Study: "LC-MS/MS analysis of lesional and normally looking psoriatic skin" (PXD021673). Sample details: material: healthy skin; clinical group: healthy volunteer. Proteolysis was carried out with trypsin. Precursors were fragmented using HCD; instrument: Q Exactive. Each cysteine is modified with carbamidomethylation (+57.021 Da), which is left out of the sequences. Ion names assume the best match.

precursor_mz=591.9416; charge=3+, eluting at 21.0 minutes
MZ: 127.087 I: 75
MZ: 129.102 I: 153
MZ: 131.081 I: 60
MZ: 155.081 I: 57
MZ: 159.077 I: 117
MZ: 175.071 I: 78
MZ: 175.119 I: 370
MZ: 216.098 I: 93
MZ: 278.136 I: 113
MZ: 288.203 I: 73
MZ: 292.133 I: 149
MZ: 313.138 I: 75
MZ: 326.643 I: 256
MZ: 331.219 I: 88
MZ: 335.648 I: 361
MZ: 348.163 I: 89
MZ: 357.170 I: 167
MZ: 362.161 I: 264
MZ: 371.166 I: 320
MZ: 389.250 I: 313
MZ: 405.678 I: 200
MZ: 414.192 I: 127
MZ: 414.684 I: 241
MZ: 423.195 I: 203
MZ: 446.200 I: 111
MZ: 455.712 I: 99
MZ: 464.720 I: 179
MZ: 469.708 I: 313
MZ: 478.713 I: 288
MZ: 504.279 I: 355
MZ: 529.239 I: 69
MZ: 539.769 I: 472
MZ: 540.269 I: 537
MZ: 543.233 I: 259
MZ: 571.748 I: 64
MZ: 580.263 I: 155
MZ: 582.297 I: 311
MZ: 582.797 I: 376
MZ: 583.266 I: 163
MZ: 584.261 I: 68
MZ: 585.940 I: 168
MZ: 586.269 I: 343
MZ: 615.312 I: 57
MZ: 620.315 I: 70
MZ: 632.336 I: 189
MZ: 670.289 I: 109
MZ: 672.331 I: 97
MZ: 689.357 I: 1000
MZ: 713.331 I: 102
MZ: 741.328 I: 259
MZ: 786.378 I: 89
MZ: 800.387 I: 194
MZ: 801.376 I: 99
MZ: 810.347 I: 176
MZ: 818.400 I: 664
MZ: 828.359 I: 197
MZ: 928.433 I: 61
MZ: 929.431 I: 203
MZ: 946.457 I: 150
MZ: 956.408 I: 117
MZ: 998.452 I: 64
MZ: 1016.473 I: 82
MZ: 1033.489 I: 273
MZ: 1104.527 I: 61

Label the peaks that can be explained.
- y1 +R, 175.119
- y2 +I, 288.203
- y3 +T, 389.250
- y4 +D, 504.279
- y5 +Q, 632.336
- y6 +G, 689.357
- y7 +E, 818.400
- y8 +Q, 946.457
- y9 +S, 1033.489
- y10 +A, 1104.527
- y14(2+), 786.378
- b4, 446.200
- b5(2+) +H, 292.133
- b6 +S, 670.289
- b6(2+), 335.648
- b7 +A, 741.328
- b7(2+), 371.166
- b8 +S, 828.359
- b8(2+), 414.684
- b9(2+) +Q, 478.713
- b10(2+) +E, 543.233
- b11(2+) +G, 571.748
- y5-17, 615.312
- y6-17, 672.331
- y7-18, 800.387
- y7-17, 801.376
- y8-17, 929.431
- y9-17, 1016.473
- b6-18(2+), 326.643
- b7-18(2+), 362.161
- b8-18, 810.347
- b8-18(2+), 405.678
- b9-18(2+), 469.708
- a2, 175.071
- a7, 713.331
- precursor-18(3+), 585.940
- precursor-17(3+), 586.269
- int SA-28, 131.081
- int SA, 159.077
- int SQ, 216.098

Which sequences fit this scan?
DSSRHSASQEGQDTIR
Estimated confidence: 99%
Not ruled out: none

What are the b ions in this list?
b4, b5, b6, b7, b8, b9, b10 and b11.